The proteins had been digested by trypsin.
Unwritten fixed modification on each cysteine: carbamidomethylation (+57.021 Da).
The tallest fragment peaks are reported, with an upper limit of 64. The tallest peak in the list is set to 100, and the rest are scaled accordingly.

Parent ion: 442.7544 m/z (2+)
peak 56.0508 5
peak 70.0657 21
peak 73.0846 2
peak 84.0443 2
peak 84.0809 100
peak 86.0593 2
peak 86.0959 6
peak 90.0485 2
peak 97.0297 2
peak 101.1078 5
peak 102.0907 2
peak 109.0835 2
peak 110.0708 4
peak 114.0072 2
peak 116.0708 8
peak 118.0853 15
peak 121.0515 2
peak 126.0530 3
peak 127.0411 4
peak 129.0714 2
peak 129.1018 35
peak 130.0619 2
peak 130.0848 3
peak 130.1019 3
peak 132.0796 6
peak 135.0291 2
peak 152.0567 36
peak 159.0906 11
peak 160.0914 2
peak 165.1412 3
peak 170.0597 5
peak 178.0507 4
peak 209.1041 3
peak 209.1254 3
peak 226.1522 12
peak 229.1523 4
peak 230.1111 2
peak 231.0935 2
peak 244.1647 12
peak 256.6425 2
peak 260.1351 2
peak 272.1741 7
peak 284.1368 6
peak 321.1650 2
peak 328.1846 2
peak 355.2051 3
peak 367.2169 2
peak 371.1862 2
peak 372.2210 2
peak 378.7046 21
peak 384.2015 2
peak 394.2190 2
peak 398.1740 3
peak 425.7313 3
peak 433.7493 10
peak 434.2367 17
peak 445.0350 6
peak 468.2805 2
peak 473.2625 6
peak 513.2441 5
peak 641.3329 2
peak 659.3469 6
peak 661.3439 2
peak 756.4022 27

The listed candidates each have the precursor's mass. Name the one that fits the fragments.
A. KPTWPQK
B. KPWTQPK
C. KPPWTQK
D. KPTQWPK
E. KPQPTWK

B
Count of matched b and y ions: 5 for A, 8 for B, 4 for C, 6 for D and 5 for E.

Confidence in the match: probable, 95%
Labelled peaks:
244.1647	y2
372.2210	y3
473.2625	y4
659.3469	y5
756.4022	y6
378.7046	y6++
226.1522	b2
641.3329	b5
129.1018	y1-H2O
130.0848	y1-NH3
209.1254	b2-NH3
394.2190	b3-H2O
101.1078	a1
433.7493	parent-H2O++
434.2367	parent-NH3++
513.2441	PWTQ internal
70.0657	Imm-P
84.0443	Imm-Q-NH3
84.0809	Imm-K-NH3
159.0906	Imm-W